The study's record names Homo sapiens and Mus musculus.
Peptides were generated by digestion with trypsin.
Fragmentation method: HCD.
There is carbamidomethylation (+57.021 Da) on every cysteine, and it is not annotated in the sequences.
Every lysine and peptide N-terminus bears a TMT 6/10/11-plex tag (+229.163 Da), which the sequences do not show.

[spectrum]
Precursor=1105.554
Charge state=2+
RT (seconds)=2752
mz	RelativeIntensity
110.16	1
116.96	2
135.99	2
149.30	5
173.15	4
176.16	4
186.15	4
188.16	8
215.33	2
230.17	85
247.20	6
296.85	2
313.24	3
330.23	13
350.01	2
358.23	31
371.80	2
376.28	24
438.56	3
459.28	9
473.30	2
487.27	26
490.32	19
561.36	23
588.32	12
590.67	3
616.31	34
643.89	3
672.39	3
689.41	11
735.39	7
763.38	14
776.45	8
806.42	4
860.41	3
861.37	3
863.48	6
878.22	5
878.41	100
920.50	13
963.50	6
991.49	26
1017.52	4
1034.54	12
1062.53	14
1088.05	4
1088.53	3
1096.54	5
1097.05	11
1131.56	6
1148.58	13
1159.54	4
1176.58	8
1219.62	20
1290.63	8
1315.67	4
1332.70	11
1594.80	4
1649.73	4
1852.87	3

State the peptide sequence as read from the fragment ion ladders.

The neutral mass of the precursor (m/z 1105.554, 2+) is 2209.093 Da.

The y-ion series, read from the C-terminus, with a start of 19.018 (water plus a proton):
y1 376.28: +357.26 = K(+229.16)
y2 490.32: +114.04 = N
y3 561.36: +71.04 = A
y4 689.41: +128.05 = Q
y5 776.45: +87.04 = S
y6 863.48: +87.03 = S
y7 920.50: +57.02 = G
y8 1034.54: +114.04 = N
y9 1148.58: +114.04 = N
y10 1219.62: +71.04 = A
y11 1332.70: +113.08 = L/I
y13 1594.80: +262.10 = possibly D + F, or M + M (order not shown)
y15 1852.87: +258.07 = maybe E + E
From the last y ion to the intact peptide (MH+): 357.23 = Q with the terminal +229.16

b fragments, read from the N-terminus, starting with one proton (1.007):
b1 358.23: +357.22 = Q with the terminal +229.16
b2 487.27: +129.04 = E
b3 616.31: +129.04 = E
b4 763.38: +147.07 = F
b5 878.41: +115.03 = D
b6 991.49: +113.08 = L/I
b7 1062.53: +71.04 = A
b8 1176.58: +114.05 = N
b9 1290.63: +114.05 = N

The matched peptide is QEEFDIANNGSSQANK, calculated mass 2209.102 Da. Caveat: nothing in these steps tells L from I.

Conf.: high
Explained peaks: [(878.41, "b5+"), (230.17, "cleaved tag"), (616.31, "b3+"), (358.23, "b1+"), (991.49, "b6+"), (487.27, "b2+"), (376.28, "y1+"), (561.36, "y3+"), (1219.62, "y10+"), (490.32, "y2+"), (1062.53, "b7+"), (763.38, "b4+"), (1148.58, "y9+"), (330.23, "a1+"), (920.50, "y7+"), (1034.54, "y8+"), (588.32, "a3+"), (1097.05, "parent-NH3++"), (1332.70, "y11+"), (689.41, "y4+"), (459.28, "a2+"), (776.45, "y5+"), (1176.58, "b8+"), (1290.63, "b9+"), (735.39, "a4+"), (863.48, "y6+"), (1131.56, "y9-NH3+"), (963.50, "a6+"), (1315.67, "y11-NH3+"), (1017.52, "y8-NH3+"), (1159.54, "b8-NH3+"), (1594.80, "y13+"), (1852.87, "y15+"), (672.39, "y4-NH3+"), (473.30, "y2-NH3+")]